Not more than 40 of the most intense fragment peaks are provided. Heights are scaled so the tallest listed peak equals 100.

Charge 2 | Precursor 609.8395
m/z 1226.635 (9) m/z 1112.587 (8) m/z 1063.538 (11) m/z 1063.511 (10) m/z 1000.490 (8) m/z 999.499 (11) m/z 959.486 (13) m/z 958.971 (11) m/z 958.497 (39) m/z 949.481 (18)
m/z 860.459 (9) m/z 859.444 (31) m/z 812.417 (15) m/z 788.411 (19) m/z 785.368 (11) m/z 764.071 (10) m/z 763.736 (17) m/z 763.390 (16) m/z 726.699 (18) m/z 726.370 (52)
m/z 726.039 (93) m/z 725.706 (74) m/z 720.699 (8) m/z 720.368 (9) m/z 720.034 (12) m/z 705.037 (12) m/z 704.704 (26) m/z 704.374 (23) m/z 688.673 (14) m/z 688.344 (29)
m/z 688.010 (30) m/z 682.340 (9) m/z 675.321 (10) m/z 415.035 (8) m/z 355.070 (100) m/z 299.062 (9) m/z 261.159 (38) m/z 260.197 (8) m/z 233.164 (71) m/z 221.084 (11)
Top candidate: LFVALEEELR (0.90)
PTMs: none
Molecular formula: C56H91N13O17
Theoretical neutral mass: 1217.6656 Da
Precursor error: -0.9 ppm
Intensity explained: 18%
Source protein: GH16847p (Tbc1d8-9, Q9VP46)
Species: Drosophila melanogaster
Stretches of unproven order: L1-F2, E6-R10
Ion assignments: 233.164 = a2, 261.159 = b2, 859.444 = y7, 788.411 = y6, 675.321 = y5

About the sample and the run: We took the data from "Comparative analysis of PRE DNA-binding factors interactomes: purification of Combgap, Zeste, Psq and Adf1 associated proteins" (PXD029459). The sample was obtained from Drosophila melanogaster. Sample conditions: strain: S2 cells; material: nuclear extract; extract: immunoprecipitation eluate. Protease used: trypsin. Instrument | Orbitrap Fusion Lumos.